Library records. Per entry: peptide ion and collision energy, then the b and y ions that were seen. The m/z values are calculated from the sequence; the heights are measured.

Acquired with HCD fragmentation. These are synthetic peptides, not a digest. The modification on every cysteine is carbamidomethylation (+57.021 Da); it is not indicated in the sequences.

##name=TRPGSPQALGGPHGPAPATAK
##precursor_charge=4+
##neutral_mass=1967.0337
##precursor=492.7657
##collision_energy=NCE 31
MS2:
147.113, 16.00 (y1)
218.150, 14.00 (y2)
250.135, 5.00 (b5++)
258.156, 18.01 (b2)
298.661, 13.00 (b6++)
319.198, 8.00 (y3)
362.690, 17.00 (b7++)
391.884, 1.00 (y13+++)
398.209, 18.01 (b8++)
412.230, 7.00 (b4)
425.233, 6.00 (y9++)
454.751, 2.00 (b9++)
473.759, 5.00 (y10++)
483.262, 3.00 (b10++)
487.287, 16.00 (y5)
490.600, 13.00 (y16+++)
499.262, 100.00 (b5)
502.270, 7.00 (y11++)
530.780, 74.02 (y12++)
558.325, 2.00 (y6)
587.322, 47.00 (y13++)
596.315, 2.00 (b6)
622.841, 77.00 (y14++)
655.377, 16.00 (y7)
686.870, 9.00 (y15++)
712.399, 26.00 (y8)
724.374, 17.00 (b7)
735.397, 3.00 (y16++)
741.384, 2.00 (b16++)
778.913, 2.00 (y17++)
795.411, 17.00 (b8)
849.458, 4.00 (y9)
946.510, 2.00 (y10)
1060.553, 5.00 (y12)

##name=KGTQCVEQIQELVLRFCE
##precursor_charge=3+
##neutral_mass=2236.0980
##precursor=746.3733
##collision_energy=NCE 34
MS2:
148.060, 30.00 (y1)
186.124, 3.00 (b2)
287.171, 3.00 (b3)
288.134, 6.00 (b5++)
308.091, 34.01 (y2)
337.668, 10.00 (b6++)
402.189, 26.00 (b7++)
412.210, 2.00 (y6++)
415.230, 12.00 (b4)
455.159, 14.00 (y3)
466.219, 26.00 (b8++)
522.761, 18.01 (b9++)
533.273, 1.00 (y8++)
575.261, 20.00 (b5)
586.790, 12.00 (b10++)
597.303, 1.00 (y9++)
611.261, 58.01 (y4)
651.311, 37.01 (b11++)
674.329, 48.00 (b6)
707.853, 2.00 (b12++)
724.345, 100.00 (y5)
757.388, 2.00 (b13++)
803.372, 46.00 (b7)
823.413, 91.02 (y6)
891.980, 25.00 (b15++)
931.430, 83.01 (b8)
936.497, 58.98 (y7)
965.514, 6.00 (b16++)
1026.498, 5.00 (y16++)
1044.514, 37.99 (b9)
1045.530, 18.99 (b17++)
1065.540, 54.00 (y8)
1172.573, 5.00 (b10)
1193.598, 26.00 (y9)
1301.615, 3.00 (b11)
1306.682, 2.00 (y10)

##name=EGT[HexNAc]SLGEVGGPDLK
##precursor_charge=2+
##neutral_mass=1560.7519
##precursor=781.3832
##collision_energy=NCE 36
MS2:
147.113, 5.00 (y1)
187.071, 6.00 (b2)
260.197, 22.00 (y2)
472.277, 32.01 (y4)
529.298, 42.99 (y5)
586.320, 100.00 (y6)
685.388, 49.00 (y7)
814.430, 12.00 (y8)
871.452, 66.99 (y9)
984.536, 17.00 (y10)
1071.568, 16.00 (y11)

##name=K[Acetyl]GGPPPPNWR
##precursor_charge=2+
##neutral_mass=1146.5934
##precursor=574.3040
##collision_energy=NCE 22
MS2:
175.119, 6.00 (y1)
228.134, 24.00 (b2)
285.156, 42.99 (b3)
335.177, 1.00 (y5++)
361.198, 5.00 (y2)
382.208, 15.00 (b4)
383.703, 4.00 (y6++)
432.230, 100.00 (y7++)
460.741, 24.00 (y8++)
475.241, 1.00 (y3)
479.261, 20.00 (b5)
572.294, 14.00 (y4)
576.314, 12.00 (b6)
669.347, 40.99 (y5)
673.367, 1.00 (b7)
766.399, 56.98 (y6)
787.410, 3.00 (b8)
863.452, 42.99 (y7)
920.474, 36.01 (y8)
973.489, 4.00 (b9)
977.495, 16.00 (y9)

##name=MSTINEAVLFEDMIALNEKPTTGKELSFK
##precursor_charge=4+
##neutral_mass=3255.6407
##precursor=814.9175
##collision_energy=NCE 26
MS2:
147.113, 9.52 (y1)
219.080, 15.48 (b2)
294.181, 4.76 (y2)
320.127, 20.24 (b3)
381.213, 7.14 (y3)
547.254, 4.76 (b5)
554.974, 11.90 (y15+++)
676.297, 14.28 (b6)
717.705, 5.95 (y19+++)
739.896, 23.80 (y13++)
747.334, 14.28 (b7)
766.728, 21.42 (y20+++)
796.438, 45.24 (y14++)
804.422, 38.09 (y21+++)
831.957, 100.00 (y15++)
837.445, 11.90 (y22+++)
846.403, 27.39 (b8)
888.499, 66.65 (y16++)
942.153, 8.33 (y25+++)
954.019, 26.20 (y17++)
959.487, 22.62 (b9)
988.496, 5.95 (b27+++)
1011.532, 60.69 (y18++)
1013.530, 7.14 (y27+++)
1037.519, 9.52 (b28+++)
1042.541, 16.66 (y28+++)
1076.054, 64.31 (y19++)
1107.604, 30.96 (y10)
1149.588, 88.09 (y20++)
1206.130, 64.31 (y21++)
1235.699, 7.14 (y11)
1255.664, 17.86 (y22++)
1291.183, 8.33 (y23++)
1350.625, 9.52 (b12)

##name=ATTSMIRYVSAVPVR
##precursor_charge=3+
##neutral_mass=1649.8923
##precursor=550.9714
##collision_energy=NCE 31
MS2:
173.092, 17.00 (b2)
175.119, 7.00 (y1)
186.124, 4.00 (y3++)
235.658, 2.00 (y4++)
371.240, 29.00 (y3)
381.202, 1.00 (b7++)
462.734, 1.00 (b8++)
470.309, 7.00 (y4)
523.809, 7.00 (y9++)
541.346, 9.00 (y5)
580.351, 23.00 (y10++)
628.378, 34.01 (y6)
645.871, 26.00 (y11++)
689.387, 54.98 (y12++)
727.446, 2.00 (y7)
739.911, 100.00 (y13++)
761.397, 2.00 (b7)
790.435, 8.00 (y14++)
890.509, 2.00 (y8)
924.461, 4.00 (b8)
1181.598, 1.00 (b11)

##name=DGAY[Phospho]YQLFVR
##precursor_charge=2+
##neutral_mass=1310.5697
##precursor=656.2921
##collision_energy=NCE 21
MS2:
173.056, 25.00 (b2)
175.119, 54.00 (y1)
244.093, 43.99 (b3)
274.187, 46.00 (y2)
421.256, 100.00 (y3)
487.122, 68.99 (b4)
534.340, 60.01 (y4)
534.749, 4.00 (y7++)
570.268, 66.99 (y8++)
598.779, 23.00 (y9++)
650.186, 24.00 (b5)
662.398, 56.01 (y5)
778.244, 25.00 (b6)
825.462, 91.99 (y6)
891.328, 39.99 (b7)
1038.397, 18.01 (b8)
1068.491, 74.02 (y7)
1137.465, 24.00 (b9)
1139.529, 3.00 (y8)

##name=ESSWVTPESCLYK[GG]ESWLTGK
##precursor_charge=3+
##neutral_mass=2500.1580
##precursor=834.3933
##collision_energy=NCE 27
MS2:
147.113, 3.00 (y1)
204.134, 7.00 (y2)
217.082, 3.00 (b2)
304.114, 4.00 (b3)
305.182, 11.00 (y3)
418.266, 6.00 (y4)
490.193, 4.00 (b4)
531.783, 3.00 (y8++)
589.262, 5.00 (b5)
604.345, 2.00 (y5)
691.377, 6.00 (y6)
749.872, 3.00 (y11++)
793.388, 8.00 (y12++)
820.420, 9.00 (y7)
906.435, 100.00 (y14++)
956.959, 85.01 (y15++)
1006.493, 24.00 (y16++)
1062.558, 11.00 (y8)
1099.533, 7.00 (y17++)
1225.621, 7.00 (y9)
1338.705, 3.00 (y10)

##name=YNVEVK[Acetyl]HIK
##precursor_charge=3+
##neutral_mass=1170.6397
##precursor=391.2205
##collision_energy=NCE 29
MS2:
147.113, 27.00 (y1)
260.197, 23.00 (y2)
278.114, 27.00 (b2)
284.184, 6.00 (y4++)
333.719, 21.00 (y5++)
377.182, 3.00 (b3)
397.256, 50.98 (y3)
398.240, 13.00 (y6++)
447.774, 23.00 (y7++)
504.795, 7.00 (y8++)
567.361, 56.01 (y4)
666.430, 64.01 (y5)
795.472, 100.00 (y6)
894.541, 3.00 (y7)

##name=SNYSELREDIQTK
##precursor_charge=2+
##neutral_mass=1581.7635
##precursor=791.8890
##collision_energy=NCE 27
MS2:
147.113, 22.00 (y1)
202.082, 33.01 (b2)
248.160, 68.99 (y2)
365.146, 12.00 (b3)
376.219, 18.99 (y3)
452.178, 2.00 (b4)
489.303, 54.98 (y4)
501.783, 4.00 (y8++)
547.741, 9.00 (b9++)
581.220, 3.00 (b5)
604.330, 8.00 (y5)
609.820, 10.00 (y10++)
668.312, 8.00 (b11++)
691.352, 22.00 (y11++)
718.836, 11.00 (b12++)
733.373, 6.00 (y6)
748.373, 10.00 (y12++)
850.405, 6.00 (b7)
889.474, 8.00 (y7)
979.448, 8.00 (b8)
1002.558, 13.00 (y8)
1094.475, 100.00 (b9)
1131.600, 6.00 (y9)
1207.559, 50.98 (b10)
1218.632, 22.00 (y10)
1335.618, 79.00 (b11)
1381.696, 8.00 (y11)
1436.665, 24.00 (b12)

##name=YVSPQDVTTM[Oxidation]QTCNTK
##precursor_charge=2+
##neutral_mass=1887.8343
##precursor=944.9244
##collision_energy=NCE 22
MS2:
147.113, 2.00 (y1)
248.160, 2.00 (y2)
263.139, 4.00 (b2)
350.171, 4.00 (b3)
362.203, 2.00 (y3)
522.234, 4.00 (y4)
575.282, 2.00 (b5)
623.282, 3.00 (y5)
690.309, 5.00 (b6)
721.816, 1.00 (y12++)
751.340, 3.00 (y6)
770.343, 100.00 (y13++)
789.378, 10.00 (b7)
813.859, 89.99 (y14++)
863.393, 2.00 (y15++)
890.425, 3.00 (b8)
898.376, 4.00 (y7)
991.473, 1.00 (b9)
999.423, 7.00 (y8)
1100.471, 20.00 (y9)
1199.539, 5.00 (y10)
1266.567, 2.00 (b11)
1314.566, 5.00 (y11)
1367.615, 1.00 (b12)
1539.678, 4.00 (y13)
1626.710, 4.00 (y14)
1641.688, 1.00 (b14)

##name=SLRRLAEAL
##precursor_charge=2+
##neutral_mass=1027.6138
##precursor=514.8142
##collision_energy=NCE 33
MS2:
132.102, 56.25 (y1)
201.123, 7.29 (b2)
203.139, 50.00 (y2)
257.166, 17.71 (b4++)
313.708, 6.25 (b5++)
332.182, 3.12 (y3)
349.227, 10.42 (b6++)
357.224, 6.25 (b3)
413.748, 100.00 (b7++)
414.756, 8.33 (y7++)
449.267, 31.25 (b8++)
471.298, 12.50 (y8++)
513.326, 6.25 (b4)
516.303, 1.04 (y5)
626.410, 1.04 (b5)
672.404, 14.59 (y6)
826.489, 2.08 (b7)
828.505, 1.04 (y7)